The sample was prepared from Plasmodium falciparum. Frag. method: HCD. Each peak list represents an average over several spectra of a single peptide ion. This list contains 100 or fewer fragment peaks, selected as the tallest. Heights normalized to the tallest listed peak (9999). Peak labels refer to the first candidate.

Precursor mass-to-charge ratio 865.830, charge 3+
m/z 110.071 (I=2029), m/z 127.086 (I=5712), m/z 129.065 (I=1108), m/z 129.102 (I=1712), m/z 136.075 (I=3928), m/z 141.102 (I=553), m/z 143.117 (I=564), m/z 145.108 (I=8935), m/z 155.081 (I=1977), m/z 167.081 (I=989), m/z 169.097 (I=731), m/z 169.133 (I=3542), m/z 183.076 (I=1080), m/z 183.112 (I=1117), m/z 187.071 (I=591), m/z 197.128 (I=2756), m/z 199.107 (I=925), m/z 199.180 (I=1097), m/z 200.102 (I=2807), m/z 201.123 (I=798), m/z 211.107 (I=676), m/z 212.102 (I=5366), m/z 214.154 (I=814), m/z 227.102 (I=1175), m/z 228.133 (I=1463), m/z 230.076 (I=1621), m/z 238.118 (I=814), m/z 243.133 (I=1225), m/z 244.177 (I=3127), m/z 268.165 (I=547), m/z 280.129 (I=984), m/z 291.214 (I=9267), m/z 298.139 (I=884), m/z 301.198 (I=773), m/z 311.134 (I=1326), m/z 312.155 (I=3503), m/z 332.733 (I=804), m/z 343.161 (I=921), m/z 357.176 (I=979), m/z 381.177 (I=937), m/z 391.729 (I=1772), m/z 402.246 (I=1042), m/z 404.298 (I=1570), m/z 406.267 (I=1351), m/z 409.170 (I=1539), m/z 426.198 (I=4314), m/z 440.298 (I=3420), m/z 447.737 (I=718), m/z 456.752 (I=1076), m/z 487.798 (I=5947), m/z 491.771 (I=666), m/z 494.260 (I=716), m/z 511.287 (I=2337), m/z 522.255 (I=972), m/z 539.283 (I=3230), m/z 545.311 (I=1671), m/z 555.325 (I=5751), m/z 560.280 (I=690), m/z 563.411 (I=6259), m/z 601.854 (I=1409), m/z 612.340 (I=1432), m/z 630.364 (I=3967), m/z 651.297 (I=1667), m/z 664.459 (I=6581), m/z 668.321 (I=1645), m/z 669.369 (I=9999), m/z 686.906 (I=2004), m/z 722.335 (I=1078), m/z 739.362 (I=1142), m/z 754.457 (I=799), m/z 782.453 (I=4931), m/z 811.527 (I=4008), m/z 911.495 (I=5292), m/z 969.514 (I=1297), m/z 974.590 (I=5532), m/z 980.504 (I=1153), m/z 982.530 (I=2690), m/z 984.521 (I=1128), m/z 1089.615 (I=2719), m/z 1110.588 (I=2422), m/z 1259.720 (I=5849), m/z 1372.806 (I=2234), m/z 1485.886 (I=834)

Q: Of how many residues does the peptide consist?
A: 19 residues in total.

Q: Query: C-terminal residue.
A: Lysine, i.e. K.

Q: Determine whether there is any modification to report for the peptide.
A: Reportable modification: yes; an iTRAQ 4-plex tag on the N-terminus, an iTRAQ 4-plex tag on K18 and an iTRAQ 4-plex tag on K19.

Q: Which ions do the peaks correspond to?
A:
y1+	291.214
y2+	563.411
y3+	664.459
y3++	332.733
y4+	811.527
y4++	406.267
y5+	974.590
y5++	487.798
y6+	1089.615
y6++	545.311
y7++	601.854
y8+	1259.720
y8++	630.364
y9+	1372.806
y9++	686.906
y10+	1485.886
b1+	244.177
b3+	440.298
b4+	555.325
b5+	669.369
b6+	782.453
b7+	911.495
b8+	982.530
b9+	1110.588
a6+	754.457
int. PV-CO	169.133
int. PV	197.128
int. AQ	200.102
int. NL	228.133
int. DN	230.076
int. LE	243.133
int. YF	311.134
int. PVD	312.155
int. DNL	343.161
int. NLE	357.176
int. PVDN	426.198
int. PVDNL	539.283
int. PVDNLE	668.321
immonium Y	136.075
tag ion	145.108

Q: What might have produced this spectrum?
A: (itraq4)-VPVDNLEAQLIGLDYFTK(itraq4)K(itraq4) [confident]

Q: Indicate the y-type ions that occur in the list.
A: y1, y2, y3, y4, y5, y6, y7, y8, y9 and y10.

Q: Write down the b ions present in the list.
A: b1, b3, b4, b5, b6, b7, b8 and b9.

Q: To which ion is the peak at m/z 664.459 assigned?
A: The m/z 664.459 peak is y3+, meaning the last 3 residues (TKK), charge 1+.